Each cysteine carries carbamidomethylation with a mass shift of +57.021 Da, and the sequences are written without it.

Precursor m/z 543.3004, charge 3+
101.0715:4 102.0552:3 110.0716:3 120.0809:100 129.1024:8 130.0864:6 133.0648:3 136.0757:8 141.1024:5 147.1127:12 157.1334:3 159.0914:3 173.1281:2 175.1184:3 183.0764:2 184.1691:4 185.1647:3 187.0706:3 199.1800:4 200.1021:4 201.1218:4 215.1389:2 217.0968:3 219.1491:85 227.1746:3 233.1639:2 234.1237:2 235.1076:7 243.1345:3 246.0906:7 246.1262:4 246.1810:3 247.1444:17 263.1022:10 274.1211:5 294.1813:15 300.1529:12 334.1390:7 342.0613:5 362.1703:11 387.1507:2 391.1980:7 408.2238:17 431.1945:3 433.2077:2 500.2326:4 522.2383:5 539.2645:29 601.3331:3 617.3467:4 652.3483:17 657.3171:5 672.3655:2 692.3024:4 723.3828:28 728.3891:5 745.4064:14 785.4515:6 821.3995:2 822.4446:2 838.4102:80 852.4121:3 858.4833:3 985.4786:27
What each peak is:
imm(Q) 101.0715
imm(E) 102.0552
y1-18 129.1024
y1-17 130.0864
y1 147.1127
b2-17 183.0764
b2 200.1021
y2 246.1810
y5 617.3467
b6 657.3171
y6-17 728.3891
y6 745.4064
y7 858.4833
Assignment: AQQSLELIQEEIVK, probability 90%
Modifications: none | Chemical formula: C71H122N18O25 | Share of listed intensity explained: 11% | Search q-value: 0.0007 | Protein's organism: Danio rerio

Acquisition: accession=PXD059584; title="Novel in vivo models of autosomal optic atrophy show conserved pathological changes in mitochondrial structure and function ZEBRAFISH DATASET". Species of origin: Danio rerio. Sample details: material: larval heads. Peptides were produced with trypsin as the protease. The instrument in this experiment was Q Exactive. The software merged each recognised isotope cluster into one peak at charge 1.